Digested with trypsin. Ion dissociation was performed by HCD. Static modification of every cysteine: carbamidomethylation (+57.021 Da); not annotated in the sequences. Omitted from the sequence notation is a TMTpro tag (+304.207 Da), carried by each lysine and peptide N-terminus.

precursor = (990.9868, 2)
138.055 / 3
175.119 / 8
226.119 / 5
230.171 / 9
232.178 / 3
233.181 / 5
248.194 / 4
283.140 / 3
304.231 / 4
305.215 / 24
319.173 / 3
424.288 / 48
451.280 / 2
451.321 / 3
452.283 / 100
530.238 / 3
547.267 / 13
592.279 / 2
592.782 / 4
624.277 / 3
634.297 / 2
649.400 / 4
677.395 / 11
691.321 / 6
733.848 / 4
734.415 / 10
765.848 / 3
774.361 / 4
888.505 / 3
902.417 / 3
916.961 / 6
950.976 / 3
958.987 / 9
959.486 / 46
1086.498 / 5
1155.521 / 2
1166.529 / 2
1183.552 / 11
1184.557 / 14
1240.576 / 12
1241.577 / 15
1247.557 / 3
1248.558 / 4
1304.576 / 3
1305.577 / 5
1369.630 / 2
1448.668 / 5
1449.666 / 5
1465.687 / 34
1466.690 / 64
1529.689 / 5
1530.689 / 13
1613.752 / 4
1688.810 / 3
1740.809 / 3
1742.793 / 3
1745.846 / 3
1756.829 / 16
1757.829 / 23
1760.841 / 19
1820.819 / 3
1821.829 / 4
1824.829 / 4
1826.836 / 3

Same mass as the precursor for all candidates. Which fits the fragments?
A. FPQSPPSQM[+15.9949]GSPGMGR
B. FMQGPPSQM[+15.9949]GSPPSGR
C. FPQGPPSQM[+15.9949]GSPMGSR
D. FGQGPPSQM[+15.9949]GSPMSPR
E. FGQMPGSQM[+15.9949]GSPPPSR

Candidate C, FPQGPPSQM[+15.9949]GSPMGSR.

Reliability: 99%
Fragment annotation:
b(1)	452.283
a(1)	424.288
y(15)-CH4SO	1465.687
tag ion	305.215
y(13)-CH4SO iso1	1241.577
y(12)-CH4SO iso1	1184.557
y(5)	547.267
y(13)-CH4SO	1240.576
b(3)	677.395
y(12)-CH4SO	1183.552
b(4)	734.415
prec-CH4SO++	958.987
y(1)	175.119
y(7)	691.321
y(15)	1529.689
y(11)-CH4SO	1086.498
y(12) iso1	1248.558
a(3)	649.400
y(8)-CH4SO	774.361
y(5)-NH3	530.238
y(3)	319.173
y(12)	1247.557
y(9)-CH4SO	902.417
y(13)	1304.576
y(12)++	624.277
internal-PQG	283.140
y(6)	634.297
y(12)-CH4SO++	592.279